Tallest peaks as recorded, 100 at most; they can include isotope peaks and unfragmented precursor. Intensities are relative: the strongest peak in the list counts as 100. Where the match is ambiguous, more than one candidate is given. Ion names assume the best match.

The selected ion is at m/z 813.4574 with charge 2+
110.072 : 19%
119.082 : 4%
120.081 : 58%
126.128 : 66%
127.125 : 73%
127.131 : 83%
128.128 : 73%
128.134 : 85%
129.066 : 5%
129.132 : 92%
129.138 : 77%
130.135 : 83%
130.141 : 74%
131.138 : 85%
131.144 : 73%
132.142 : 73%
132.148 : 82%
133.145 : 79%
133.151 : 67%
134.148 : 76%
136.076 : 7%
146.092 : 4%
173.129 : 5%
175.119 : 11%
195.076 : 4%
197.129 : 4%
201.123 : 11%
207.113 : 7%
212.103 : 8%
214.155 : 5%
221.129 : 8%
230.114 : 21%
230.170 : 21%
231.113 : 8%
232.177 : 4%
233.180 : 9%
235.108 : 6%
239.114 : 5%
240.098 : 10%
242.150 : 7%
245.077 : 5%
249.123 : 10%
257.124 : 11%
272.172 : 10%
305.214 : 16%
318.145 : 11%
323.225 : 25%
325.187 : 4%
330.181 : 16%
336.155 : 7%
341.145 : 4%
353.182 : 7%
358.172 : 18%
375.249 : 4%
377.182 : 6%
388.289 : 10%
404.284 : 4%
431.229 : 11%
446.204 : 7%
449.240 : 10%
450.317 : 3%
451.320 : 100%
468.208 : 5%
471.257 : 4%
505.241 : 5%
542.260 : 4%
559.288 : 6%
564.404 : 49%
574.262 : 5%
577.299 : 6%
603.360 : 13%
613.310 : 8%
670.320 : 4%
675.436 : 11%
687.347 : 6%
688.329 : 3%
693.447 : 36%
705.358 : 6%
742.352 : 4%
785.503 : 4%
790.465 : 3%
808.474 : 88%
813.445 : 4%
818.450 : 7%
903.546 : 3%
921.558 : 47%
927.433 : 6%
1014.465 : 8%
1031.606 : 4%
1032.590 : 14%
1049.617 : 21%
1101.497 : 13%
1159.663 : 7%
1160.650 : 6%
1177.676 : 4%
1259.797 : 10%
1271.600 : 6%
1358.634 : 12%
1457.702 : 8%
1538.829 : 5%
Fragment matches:
451.320,y1
129.132,reporter
808.474,y4
131.138,reporter
128.134,reporter
127.131,reporter
130.135,reporter
132.148,reporter
133.145,reporter
129.138,reporter
134.148,reporter
130.141,reporter
132.142,reporter
127.125,reporter
128.128,reporter
131.144,reporter
133.151,reporter
126.128,reporter
120.081,immonium F
564.404,y2
921.558,y5
693.447,y3
1049.617,y6
230.114,internal TQ
358.172,internal TQQ
330.181,b3-18
305.214,tag ion
1032.590,y6-17
257.124,internal QQ
201.123,b2
675.436,y3-18
431.229,b4-18
318.145,internal SFT-18
449.240,b4
249.123,internal FT
231.113,internal FT-18
221.129,internal FT-28
212.103,internal TQ-18
336.155,internal SFT
1159.663,y7-18
242.150,internal QI
207.113,internal SF-28
1160.650,y7-17
235.108,internal SF
577.299,b5
687.347,b6-18
705.358,b6
377.182,internal FTQ
559.288,b5-18
214.155,internal QI-28
173.129,a2
245.077,internal DE
505.241,internal FTQQ
1177.676,y7
1031.606,y6-18
471.257,internal TQQI
790.465,y4-18
688.329,b6-17
903.546,y5-18
Assignment: LSFTQQIDELK[TMTpro] (0.99)
Modifications: a TMTpro tag on K11
Molecular formula: C67[13C]7H121N15[15N]2O23
Share of listed intensity explained: 86%
Protein: Myosin heavy chain, cardiac muscle isoform isoform X3 (LOC103050634, A0A9F2QWV4)
Position in protein: 1396-1406
Protein's organism: Python bivittatus
Observed mass: 1624.900 Da
Stretches of unproven order: L1-S2, F3-T4

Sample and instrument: The sample originates from Python bivittatus. Sample conditions: material: heart ventricle tissue; mixed: pooled feeding timepoints (TMT multiplex). Digestion: trypsin. Instrument for these spectra: Q Exactive HF-X. Fragment peaks have been charge-reduced to 1+ wherever their charge could be determined.